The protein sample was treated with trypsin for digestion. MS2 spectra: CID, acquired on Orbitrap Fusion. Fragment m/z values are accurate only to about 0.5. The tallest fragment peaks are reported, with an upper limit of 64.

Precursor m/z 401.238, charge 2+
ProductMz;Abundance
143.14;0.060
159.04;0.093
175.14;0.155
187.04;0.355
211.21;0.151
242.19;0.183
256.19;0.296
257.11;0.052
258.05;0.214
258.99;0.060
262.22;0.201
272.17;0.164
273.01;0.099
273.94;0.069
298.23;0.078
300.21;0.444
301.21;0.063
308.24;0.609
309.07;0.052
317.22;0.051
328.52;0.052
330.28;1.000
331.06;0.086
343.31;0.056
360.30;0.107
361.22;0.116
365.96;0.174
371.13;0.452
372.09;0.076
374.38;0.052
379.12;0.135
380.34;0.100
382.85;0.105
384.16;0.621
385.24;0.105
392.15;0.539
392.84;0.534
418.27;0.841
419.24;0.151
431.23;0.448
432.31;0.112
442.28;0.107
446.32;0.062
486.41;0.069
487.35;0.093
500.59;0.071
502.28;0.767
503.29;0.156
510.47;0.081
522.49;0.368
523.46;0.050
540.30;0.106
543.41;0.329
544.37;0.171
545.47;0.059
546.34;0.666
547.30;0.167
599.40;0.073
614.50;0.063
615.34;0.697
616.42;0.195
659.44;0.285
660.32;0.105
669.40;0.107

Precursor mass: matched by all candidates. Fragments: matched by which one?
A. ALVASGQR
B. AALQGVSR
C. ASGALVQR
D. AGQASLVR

Select B (AALQGVSR). How many b and y ions does each candidate match? 5 for A, 13 for B, 4 for C and 7 for D.

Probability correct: 0.99
Ions assigned: 143.14 b_2 | 175.14 y_1 | 256.19 b_3 | 262.22 y_2 | 330.28 y_6++ | 343.31 y_3-H2O | 361.22 y_3 | 365.96 y_7++ | 384.16 b_4 | 385.24 b_4 isotope | 392.15 parent-H2O++ | 418.27 y_4 | 419.24 y_4 isotope | 540.30 b_6 | 546.34 y_5 | 547.30 y_5 isotope | 599.40 a_7 | 659.44 y_6 | 660.32 y_6 isotope